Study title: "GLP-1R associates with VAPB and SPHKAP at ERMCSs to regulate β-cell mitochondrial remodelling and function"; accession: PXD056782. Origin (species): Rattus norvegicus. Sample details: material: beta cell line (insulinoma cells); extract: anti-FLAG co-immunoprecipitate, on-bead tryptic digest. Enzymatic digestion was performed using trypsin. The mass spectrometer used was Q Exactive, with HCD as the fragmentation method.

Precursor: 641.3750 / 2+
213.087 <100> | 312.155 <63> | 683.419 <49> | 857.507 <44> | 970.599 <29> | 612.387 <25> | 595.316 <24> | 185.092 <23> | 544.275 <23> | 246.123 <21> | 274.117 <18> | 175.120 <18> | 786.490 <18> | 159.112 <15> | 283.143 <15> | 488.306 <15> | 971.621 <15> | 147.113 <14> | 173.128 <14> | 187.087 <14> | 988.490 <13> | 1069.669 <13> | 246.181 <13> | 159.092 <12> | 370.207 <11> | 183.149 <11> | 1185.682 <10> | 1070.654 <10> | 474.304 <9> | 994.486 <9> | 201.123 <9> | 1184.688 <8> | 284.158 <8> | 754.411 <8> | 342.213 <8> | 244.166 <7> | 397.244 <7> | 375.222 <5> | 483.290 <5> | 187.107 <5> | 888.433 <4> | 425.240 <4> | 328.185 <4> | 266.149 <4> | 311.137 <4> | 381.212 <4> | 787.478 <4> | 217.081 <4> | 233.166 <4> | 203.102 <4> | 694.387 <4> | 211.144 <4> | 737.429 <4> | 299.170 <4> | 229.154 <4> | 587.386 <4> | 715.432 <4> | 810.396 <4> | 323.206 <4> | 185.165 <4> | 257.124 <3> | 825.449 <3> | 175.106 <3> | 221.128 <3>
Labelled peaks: 147.113 = y(1), 246.181 = y(2), 375.222 = y(3), 488.306 = y(4), 715.432 = y(6), 857.507 = y(8), 970.599 = y(9), 1069.669 = y(10), 1184.688 = y(11), 213.087 = b(2), 312.155 = b(3), 425.240 = b(4), 229.154 = y(2)-NH3, 185.092 = a(2), 284.158 = a(3), 397.244 = a(4), 257.124 = AAN internal, 299.170 = ANI internal, 328.185 = DVI internal, 370.207 = IAAN internal, 1185.682 = y(11) 13C
Best match: PDVIAANILEVK (confidence 99%)
PTMs: none
Molecular formula: C58H100N14O18
Calculated monoisotopic mass: 1280.7340 Da
Matched intensity: 47%
Bonds covered: 9 of 11
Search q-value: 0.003
Precursor neutral mass: 1280.735 Da